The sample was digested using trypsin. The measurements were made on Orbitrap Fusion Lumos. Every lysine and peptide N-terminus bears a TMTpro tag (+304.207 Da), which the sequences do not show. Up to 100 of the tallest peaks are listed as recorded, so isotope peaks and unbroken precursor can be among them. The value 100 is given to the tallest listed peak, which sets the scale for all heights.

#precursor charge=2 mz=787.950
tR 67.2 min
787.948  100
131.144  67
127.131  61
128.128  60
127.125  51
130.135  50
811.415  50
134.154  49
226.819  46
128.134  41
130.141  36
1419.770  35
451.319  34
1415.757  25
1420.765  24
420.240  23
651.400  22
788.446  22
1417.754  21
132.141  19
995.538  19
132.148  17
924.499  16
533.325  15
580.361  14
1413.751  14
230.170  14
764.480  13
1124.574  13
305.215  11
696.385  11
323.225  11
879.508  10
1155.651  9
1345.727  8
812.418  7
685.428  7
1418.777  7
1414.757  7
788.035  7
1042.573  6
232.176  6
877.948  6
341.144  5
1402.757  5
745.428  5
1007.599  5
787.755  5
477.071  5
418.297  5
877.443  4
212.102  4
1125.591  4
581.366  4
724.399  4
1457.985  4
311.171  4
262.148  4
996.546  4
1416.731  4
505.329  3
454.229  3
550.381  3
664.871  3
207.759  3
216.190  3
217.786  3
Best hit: DIYDIAEK (99%)
Mods: only the fixed ones
Formula: C59[13C]14H117N11[15N]4O22
Calculated mass: 1573.8849 Da
Explained intensity: 73%
Backbone bonds with an ion: 7 of 7
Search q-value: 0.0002
Measured neutral mass: 1573.885 Da
Fragment matches: y1 (451.319), y2 (580.361), y3 (651.400), y4 (764.480), y5 (879.508), y6 (1042.573), y7 (1155.651), b1 (420.240), b2 (533.325), b3 (696.385), b4 (811.415), b5 (924.499), b6 (995.538), b7 (1124.574), a2 (505.329), precursor^2 (787.948), intact tag (305.215), tag reporter (127.125), tag reporter (127.131), tag reporter (128.128), tag reporter (128.134), tag reporter (130.135), tag reporter (130.141), tag reporter (131.144), tag reporter (132.141), tag reporter (132.148), tag reporter (134.154), y2+i (581.366), precursor^2+i (788.446), b4+i (812.418), b6+i (996.546)